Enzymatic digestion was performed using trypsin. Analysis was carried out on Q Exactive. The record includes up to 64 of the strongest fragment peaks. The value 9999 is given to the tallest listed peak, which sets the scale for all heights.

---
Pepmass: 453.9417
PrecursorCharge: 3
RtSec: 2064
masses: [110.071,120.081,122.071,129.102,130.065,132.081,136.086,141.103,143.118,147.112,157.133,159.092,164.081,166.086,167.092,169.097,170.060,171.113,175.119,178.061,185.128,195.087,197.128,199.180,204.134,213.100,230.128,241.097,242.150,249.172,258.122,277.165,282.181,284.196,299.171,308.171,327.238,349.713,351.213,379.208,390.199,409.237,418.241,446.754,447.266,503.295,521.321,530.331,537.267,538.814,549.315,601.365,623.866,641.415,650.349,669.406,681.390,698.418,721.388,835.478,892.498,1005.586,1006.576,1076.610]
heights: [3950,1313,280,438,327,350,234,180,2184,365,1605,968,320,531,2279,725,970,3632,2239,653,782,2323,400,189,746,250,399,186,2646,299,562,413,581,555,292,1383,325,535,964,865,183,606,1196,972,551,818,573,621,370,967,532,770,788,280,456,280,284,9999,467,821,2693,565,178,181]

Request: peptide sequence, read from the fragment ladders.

In neutral form, the 3+ precursor at m/z 453.9417 has a mass of 1358.803 Da.

y series, reading in from the C-terminus, initial value water plus a proton (19.018):
y1 175.119: +156.101 = R
y? 530.331: +355.212 = a stretch that the mass alone does not identify
y? 601.365: +71.034 = A
y? 698.418: +97.053 = P
y? 835.478: +137.060 = H
y? 892.498: +57.020 = G
y? 1005.586: +113.088 = L/I
y? 1076.610: +71.024 = A
Taking the last y ion from MH+ leaves 283.20 = a stretch that the mass alone does not identify

b series, read from the N-terminus, starting from a proton (1.007):
b2 171.113: +170.106 = maybe A + V, or G + L/I; order not shown
b3 284.196: +113.083 = L/I

Sequence with mass gaps: [170.106 Da]LALGHPA[355.212 Da]R. I and L are not distinguished.

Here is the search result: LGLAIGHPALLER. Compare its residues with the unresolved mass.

LG accounts for the 170.106 gap (calc. 170.106).
LLE accounts for the 355.212 gap (calc. 355.211).
Whole peptide: calculated 1358.803 Da, measured 1358.803.

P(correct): 99%
Interpreted peaks: 698.42 y6, 110.07 imm H, 171.11 b2, 892.50 y8, 242.15 int. GLA, 195.09 int. GH, 167.09 int. GH-CO, 175.12 y1, 143.12 a2, 157.13 int. LA-CO, 308.17 int. IGH, 418.24 y7++, 446.75 y8++, 538.81 y10++, 379.21 int. AIGH, 835.48 y7, 503.30 y9++, 623.87 y12++, 185.13 int. LA, 601.37 y5, 169.10 int. PA, 530.33 y4, 409.24 y7-H2O++, 282.18 int. PAL, 1005.59 y9, 284.20 b3, 349.71 y6++, 681.39 y6-NH3, 1076.61 y10, 141.10 int. PA-CO